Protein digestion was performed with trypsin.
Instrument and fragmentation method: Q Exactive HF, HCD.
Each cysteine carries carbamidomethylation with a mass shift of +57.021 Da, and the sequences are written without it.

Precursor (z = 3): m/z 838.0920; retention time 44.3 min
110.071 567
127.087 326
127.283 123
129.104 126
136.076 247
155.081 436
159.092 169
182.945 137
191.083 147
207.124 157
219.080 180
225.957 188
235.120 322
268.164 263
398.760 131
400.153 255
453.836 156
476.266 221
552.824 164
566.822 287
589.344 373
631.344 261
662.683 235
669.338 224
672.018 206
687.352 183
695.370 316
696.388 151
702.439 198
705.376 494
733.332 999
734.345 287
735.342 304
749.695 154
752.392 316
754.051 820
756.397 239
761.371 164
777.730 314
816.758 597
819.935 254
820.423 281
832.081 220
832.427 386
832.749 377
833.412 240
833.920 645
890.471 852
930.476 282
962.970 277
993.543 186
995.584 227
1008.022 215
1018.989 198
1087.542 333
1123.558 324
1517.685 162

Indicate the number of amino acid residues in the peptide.
Peptide length = 22 residues.

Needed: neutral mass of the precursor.
With 1.00728 as the proton mass, (m/z − 1.00728) × 3 = 2511.254 Da.

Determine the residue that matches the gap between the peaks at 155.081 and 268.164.
The spacing comes out at 113.083. That corresponds to leucine or isoleucine (L/I), residue mass 113.084.

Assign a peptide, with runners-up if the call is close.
{"GPLAHLLHGVHEQNYIPHVM(ox)AY": "confident, 98%"}

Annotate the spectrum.
733.332  y6+
890.471  b16++
833.920  b15++
816.758  parent-CH4SO+++
110.071  immonium H
155.081  b2+
832.427  parent-NH3+++
589.344  b6+
1087.542  y18++
127.087  a2+
235.120  internal PH
695.370  b13++
752.392  b14++
566.822  b11++
930.476  b17-NH3++
268.164  b3+
631.344  b12++
400.153  y3+
136.076  immonium Y
995.584  b10+
669.338  y6-CH4SO+
476.266  b5+
832.081  parent-H2O+++
702.439  b7+
1018.989  y17++
219.080  internal M(ox)A
1517.685  y12+
207.124  internal PH-CO
191.083  internal M(ox)A-CO

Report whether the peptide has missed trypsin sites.
None.

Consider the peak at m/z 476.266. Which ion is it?
What appears at m/z 476.266 is b5+, namely the first 5 residues (GPLAH), charge 1+.

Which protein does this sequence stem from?
Alkaline phosphatase (F2P81_013289, A0A6A4SWZ4), residues 490 to 511 (not unique: other genes encoding it, 3).